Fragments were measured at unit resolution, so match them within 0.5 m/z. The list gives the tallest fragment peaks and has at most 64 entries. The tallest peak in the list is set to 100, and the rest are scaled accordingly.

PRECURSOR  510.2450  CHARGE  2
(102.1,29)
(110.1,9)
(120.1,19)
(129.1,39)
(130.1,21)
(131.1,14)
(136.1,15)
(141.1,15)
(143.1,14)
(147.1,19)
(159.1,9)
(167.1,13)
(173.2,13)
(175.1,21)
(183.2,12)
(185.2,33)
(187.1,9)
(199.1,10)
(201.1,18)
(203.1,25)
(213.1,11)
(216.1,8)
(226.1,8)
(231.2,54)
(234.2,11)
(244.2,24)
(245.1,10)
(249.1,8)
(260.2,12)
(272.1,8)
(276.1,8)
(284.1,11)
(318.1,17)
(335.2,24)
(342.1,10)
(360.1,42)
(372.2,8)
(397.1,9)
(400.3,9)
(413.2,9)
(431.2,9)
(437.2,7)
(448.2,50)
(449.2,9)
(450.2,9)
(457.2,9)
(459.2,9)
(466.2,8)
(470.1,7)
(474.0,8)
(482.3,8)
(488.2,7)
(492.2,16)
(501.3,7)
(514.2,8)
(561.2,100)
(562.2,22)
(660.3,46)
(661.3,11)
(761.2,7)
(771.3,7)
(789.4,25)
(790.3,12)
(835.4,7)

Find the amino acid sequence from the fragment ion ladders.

At charge 2+, a precursor m/z of 510.2450 gives a neutral mass of 1018.475 Da.

Reading from the C-terminal end, the y series starts at water plus a proton (19.018):
y1 175.1: +156.1 = R
y2 335.2: +160.1 = C(+57.02)
y3 448.2: +113.0 = L/I
y4 561.2: +113.0 = L/I
y5 660.3: +99.1 = V
y6 789.4: +129.1 = E
What is left from the last y ion to MH+: 230.1 = a gap that fits D + D, or E + T, or M + V (order open)

b series | from N-terminus | start H+ (1.007):
b2 231.2: +230.2 = a gap that fits D + D, or E + T, or M + V (order open)
b3 360.1: +128.9 = E
b4 459.2: +99.1 = V

Putting the steps together: <gap 230.2>EVLLC(cam)R. This is not a full sequence. L stands for leucine or isoleucine, which have the same mass.

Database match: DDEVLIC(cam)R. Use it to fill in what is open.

Gap 230.2 -> DD (230.054)
The peptide's calculated mass is 1018.475 Da.

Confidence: 99%
Annotated peaks: y4 = 561.2 | b2 = 231.2 | y3 = 448.2 | y5 = 660.3 | b3 = 360.1 | a2 = 203.1 | y6 = 789.4 | y2 = 335.2 | y4 M+1 = 562.2 | y1 = 175.1 | y2-NH3 = 318.1 | y6 M+1 = 790.3 | b2-H2O = 213.1 | y5 M+1 = 661.3 | b3-H2O = 342.1 | b4 = 459.2 | y3-NH3 or a4 = 431.2 | y3 M+1 = 449.2 | y6-H2O = 771.3 | p-H2O(2+) = 501.3